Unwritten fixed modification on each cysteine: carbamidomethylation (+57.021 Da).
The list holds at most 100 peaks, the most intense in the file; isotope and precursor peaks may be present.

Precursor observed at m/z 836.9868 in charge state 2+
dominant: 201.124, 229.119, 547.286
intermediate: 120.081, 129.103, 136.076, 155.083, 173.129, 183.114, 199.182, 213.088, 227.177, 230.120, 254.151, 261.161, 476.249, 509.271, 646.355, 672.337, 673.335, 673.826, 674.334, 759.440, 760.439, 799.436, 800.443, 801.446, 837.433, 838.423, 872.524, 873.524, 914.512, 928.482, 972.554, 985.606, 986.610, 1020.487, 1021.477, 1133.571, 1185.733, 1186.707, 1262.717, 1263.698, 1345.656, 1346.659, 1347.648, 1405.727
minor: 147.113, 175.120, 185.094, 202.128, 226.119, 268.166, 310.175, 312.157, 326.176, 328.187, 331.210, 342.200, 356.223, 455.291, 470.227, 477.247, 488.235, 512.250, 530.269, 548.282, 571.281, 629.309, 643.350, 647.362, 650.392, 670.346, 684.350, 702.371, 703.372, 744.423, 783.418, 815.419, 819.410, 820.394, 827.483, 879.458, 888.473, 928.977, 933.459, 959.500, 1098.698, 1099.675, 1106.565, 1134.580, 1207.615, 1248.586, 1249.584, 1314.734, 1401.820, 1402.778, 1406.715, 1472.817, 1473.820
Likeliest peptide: VTASESLLLLVASQNK [0.99]
Formula: C73H129N19O25
Error: +11.0 ppm
Bond coverage: 12 of 15
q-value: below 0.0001
Protein's organism: Homo sapiens
Fragment ions: y1+ 147.113, y2+ 261.161, y4+ 476.249, y5+ 547.286, y6+ 646.355, y7+ 759.440, y8+ 872.524, y9+ 985.606, y10+ 1098.698, y11+ 1185.733, y13+ 1401.820, y14+ 1472.817, b2+ 201.124, b5+ 488.235, b9+ 914.512, y1-H2O+ 129.103, y5-NH3+ 530.269, b2-H2O+ 183.114, b3-H2O+ 254.151, b5-H2O+ 470.227, b7-H2O+ 670.346, b8-H2O+ 783.418, a2+ 173.129, b2+ M+1 202.128, y4+ M+1 477.247, y6+ M+1 647.362, y7+ M+1 760.439, y8+ M+1 873.524, y9+ M+1 986.610, y14+ M+1 1473.820
Probable co-eluting peptide: DLVPDLSNFYAQYK (2+, m/z 836.92): b2+ 229.119, y2+ 310.175, b3+ 328.187, y4+ 509.271, y5+ 672.337, y6+ 819.410, y8+ 1020.487, y9+ 1133.571, y11+ 1345.656

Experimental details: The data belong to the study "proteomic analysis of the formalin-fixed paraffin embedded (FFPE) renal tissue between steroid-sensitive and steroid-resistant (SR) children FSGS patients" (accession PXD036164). Organism: Homo sapiens. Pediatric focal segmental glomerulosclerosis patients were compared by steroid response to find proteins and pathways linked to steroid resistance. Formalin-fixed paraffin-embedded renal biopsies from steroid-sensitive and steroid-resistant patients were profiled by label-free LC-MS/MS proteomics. Experimental condition: material: kidney biopsy, formalin-fixed paraffin-embedded; clinical group: focal segmental glomerulosclerosis (children). Protein digestion was performed with trypsin. The mass spectrometer used was Q Exactive HF, with HCD as the fragmentation method.